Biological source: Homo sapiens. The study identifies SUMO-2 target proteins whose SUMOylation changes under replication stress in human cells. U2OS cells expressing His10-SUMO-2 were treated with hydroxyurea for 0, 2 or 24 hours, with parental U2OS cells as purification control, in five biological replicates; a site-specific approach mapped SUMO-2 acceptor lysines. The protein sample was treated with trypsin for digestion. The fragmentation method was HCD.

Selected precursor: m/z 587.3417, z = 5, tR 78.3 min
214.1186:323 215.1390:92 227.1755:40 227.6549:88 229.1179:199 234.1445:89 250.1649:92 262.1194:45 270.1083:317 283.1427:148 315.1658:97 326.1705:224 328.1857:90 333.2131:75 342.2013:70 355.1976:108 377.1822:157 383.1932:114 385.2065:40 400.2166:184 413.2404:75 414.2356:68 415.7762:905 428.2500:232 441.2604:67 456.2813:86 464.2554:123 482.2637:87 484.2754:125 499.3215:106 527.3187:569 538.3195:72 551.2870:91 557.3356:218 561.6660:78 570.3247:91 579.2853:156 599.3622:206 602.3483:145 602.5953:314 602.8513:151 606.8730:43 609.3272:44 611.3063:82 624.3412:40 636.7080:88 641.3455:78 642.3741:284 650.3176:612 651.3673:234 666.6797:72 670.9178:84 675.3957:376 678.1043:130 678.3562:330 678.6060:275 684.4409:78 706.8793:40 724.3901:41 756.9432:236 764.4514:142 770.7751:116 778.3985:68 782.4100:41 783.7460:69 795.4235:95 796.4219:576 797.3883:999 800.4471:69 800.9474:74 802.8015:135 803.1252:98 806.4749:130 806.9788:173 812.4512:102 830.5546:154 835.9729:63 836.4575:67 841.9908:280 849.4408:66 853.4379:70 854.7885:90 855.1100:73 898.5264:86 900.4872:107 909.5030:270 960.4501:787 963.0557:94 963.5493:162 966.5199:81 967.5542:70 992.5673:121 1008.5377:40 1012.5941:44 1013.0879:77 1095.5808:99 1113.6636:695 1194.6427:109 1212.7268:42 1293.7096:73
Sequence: AKDIVPGDIVEIAVGDKVPADIRLTSIK 99%
PTMs: none
Calculated mass: 2931.6645 Da
Error: +2.6 ppm
Share of listed intensity explained: 46%
Bonds covered: 14 of 27
Source protein: Sarcoplasmic/endoplasmic reticulum calcium ATPase 2 (ATP2A2, P16615)
Neutral mass: 2931.672 Da
Identified fragments: internal PGD at 270.1083, b3+ at 315.1658, internal DIV at 328.1857, internal IVE at 342.2013, internal PGDI at 383.1932, internal GDIV at 385.2065, internal VGDK at 400.2166, internal VEIA at 413.2404, y7++ at 415.7762, b4+ at 428.2500, internal KDIV at 456.2813, internal PGDIV at 482.2637, a5+ at 499.3215, b5+ at 527.3187, y10++ at 557.3356, y16+++ at 561.6660, y17+++ at 599.3622, y11++ at 606.8730, internal PGDIVE at 611.3063, y18+++ at 642.3741, y12++ at 670.9178, y19+++ at 675.3957, y14++ at 756.9432, b8+ at 796.4219, y23+++ at 802.8015, y15++ at 806.4749, y15++ M+1 at 806.9788, y7+ at 830.5546, y16++ at 841.9908, y17++ at 898.5264, b9+ at 909.5030, y18++ at 963.0557, y18++ M+1 at 963.5493, y19++ at 1012.5941, y19++ M+1 at 1013.0879, y10+ at 1113.6636, y11+ at 1212.7268